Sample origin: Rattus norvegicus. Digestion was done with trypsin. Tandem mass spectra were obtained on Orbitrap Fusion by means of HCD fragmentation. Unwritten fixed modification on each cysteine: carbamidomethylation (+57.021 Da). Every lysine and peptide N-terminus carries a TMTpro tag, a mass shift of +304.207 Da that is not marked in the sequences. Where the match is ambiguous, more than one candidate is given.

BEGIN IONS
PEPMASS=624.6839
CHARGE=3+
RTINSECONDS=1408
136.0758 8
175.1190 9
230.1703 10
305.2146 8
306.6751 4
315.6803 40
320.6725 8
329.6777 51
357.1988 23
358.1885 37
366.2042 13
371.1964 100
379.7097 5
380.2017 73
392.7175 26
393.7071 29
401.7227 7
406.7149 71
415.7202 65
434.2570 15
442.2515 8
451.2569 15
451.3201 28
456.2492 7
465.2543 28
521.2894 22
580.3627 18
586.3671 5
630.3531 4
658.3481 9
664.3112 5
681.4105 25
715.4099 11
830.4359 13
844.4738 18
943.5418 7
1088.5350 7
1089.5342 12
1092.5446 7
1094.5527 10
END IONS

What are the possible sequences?
ESHTAVVYTEK, probability 99%

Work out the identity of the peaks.
136.0758 is immonium Y, 305.2146 is intact tag, 320.6725 is b3-H2O(2+), 329.6777 is b3(2+), 371.1964 is b4-H2O(2+), 380.2017 is b4(2+), 406.7149 is b5-H2O(2+), 415.7202 is b5(2+), 434.2570 is b1, 451.2569 is y9(3+), 451.3201 is y1, 456.2492 is b6-H2O(2+), 465.2543 is b6(2+), 521.2894 is b2, 580.3627 is y2, 630.3531 is a3, 658.3481 is b3, 681.4105 is y3, 830.4359 is b5, 844.4738 is y4, 943.5418 is y5